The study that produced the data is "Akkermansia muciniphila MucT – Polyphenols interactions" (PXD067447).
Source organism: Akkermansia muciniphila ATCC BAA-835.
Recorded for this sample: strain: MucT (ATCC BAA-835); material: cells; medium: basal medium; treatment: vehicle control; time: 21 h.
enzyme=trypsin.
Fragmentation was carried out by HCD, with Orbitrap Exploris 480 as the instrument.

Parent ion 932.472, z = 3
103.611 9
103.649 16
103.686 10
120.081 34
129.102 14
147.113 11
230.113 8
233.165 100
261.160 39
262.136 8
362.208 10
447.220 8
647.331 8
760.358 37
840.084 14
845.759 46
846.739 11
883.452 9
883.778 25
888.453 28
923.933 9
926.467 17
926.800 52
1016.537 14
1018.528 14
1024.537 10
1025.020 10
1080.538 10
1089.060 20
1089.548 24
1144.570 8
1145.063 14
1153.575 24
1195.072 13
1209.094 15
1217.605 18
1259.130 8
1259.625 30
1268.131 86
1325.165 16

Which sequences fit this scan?
  FITQEEIERINENYKKGQQNADK (prob. 0.99)

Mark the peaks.
120.081 immonium F; 129.102 y1-H2O; 147.113 y1; 230.113 int TQ; 233.165 a2; 261.160 b2; 362.208 b3; 447.220 y4; 647.331 y11(2+); 760.358 y7; 845.759 y21(3+); 883.452 y22(3+); 888.453 y8; 926.467 parent-H2O(3+); 926.800 parent-NH3(3+); 1018.528 b16(2+); 1024.537 y17(2+); 1080.538 y18-NH3(2+); 1089.060 y18(2+); 1144.570 y19-H2O(2+); 1145.063 y19-NH3(2+); 1153.575 y19(2+); 1209.094 y20-NH3(2+); 1217.605 y20(2+); 1259.130 b21-NH3(2+); 1259.625 y21-NH3(2+); 1268.131 y21(2+)